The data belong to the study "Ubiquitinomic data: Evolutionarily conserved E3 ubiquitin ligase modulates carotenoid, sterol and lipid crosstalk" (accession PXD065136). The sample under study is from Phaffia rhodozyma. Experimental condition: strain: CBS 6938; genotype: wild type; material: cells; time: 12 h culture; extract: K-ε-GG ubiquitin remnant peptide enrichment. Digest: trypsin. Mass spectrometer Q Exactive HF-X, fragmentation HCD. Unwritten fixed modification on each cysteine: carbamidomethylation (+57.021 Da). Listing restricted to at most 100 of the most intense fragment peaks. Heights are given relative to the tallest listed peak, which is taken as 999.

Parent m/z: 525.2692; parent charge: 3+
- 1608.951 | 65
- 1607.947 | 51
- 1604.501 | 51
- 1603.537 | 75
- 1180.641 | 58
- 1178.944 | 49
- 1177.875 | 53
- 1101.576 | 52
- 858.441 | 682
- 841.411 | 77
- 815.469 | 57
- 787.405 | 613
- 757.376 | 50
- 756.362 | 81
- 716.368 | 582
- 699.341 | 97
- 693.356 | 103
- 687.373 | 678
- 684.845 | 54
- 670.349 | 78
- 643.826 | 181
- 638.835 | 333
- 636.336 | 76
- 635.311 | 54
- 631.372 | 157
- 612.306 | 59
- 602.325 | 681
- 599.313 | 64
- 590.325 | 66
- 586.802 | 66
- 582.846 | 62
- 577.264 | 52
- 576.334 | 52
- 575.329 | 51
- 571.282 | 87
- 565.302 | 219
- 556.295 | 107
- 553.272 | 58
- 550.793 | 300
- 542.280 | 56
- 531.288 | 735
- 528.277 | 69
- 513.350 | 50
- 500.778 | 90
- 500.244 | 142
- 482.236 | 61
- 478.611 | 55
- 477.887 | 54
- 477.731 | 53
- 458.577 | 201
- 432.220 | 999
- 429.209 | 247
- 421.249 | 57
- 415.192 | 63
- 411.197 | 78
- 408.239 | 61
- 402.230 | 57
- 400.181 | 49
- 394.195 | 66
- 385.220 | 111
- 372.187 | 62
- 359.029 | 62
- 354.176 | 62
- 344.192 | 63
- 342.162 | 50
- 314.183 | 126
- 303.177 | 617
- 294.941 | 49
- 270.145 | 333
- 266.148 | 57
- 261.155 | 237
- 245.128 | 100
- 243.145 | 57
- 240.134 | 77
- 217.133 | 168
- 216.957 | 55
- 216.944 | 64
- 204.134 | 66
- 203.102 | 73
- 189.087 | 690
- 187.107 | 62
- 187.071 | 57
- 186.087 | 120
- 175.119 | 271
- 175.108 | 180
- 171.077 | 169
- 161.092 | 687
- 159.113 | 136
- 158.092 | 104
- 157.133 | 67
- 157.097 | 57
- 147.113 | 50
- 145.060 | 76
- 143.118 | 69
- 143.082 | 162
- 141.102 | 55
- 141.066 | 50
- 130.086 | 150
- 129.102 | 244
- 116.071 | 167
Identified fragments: 175.12: y1 +R, 303.18: y2 +Q, 432.22: y3 +E, 531.29: y4 +V, 266.15: y4^2+, 602.33: y5 +A, 550.79: y9^2+, 643.83: y11^2+ +GE, 693.36: y12^2+ +V, 189.09: b2 +TS, 158.09: y1-NH3, 415.19: y3-NH3, 542.28: y9-NH3^2+, 635.31: y11-NH3^2+, 684.85: y12-NH3^2+, 171.08: b2-H2O, 270.15: b3-H2O, 841.41: b8-NH3, 477.73: b9-H2O^2+, 161.09: a2, 787.41: precursor^2+, 129.10: VG-CO internal, 143.08: AA internal, 157.10: VG internal, 159.11: SV-CO internal, 186.09: AN internal, 187.07: GE internal, 187.11: SV internal, 314.18: K[GG]A internal, 344.19: EK[GG]-CO internal, 354.18: EK[GG]-H2O internal, 372.19: EK[GG] internal, 385.22: K[GG]AA internal, 411.20: GEK[GG]-H2O internal, 429.21: GEK[GG] internal, 500.24: GEK[GG]A internal, 528.28: VGEK[GG] internal
ID: TSVGEK[GG]AANAVEQR, 0.99
Modified residues: a diglycine remnant of ubiquitin on K6
Theoretical neutral mass: 1572.7856 Da
Error: +0.1 ppm
Matched intensity: 55%
Cleavages seen: 8 of 13
Organism: Phaffia rhodozyma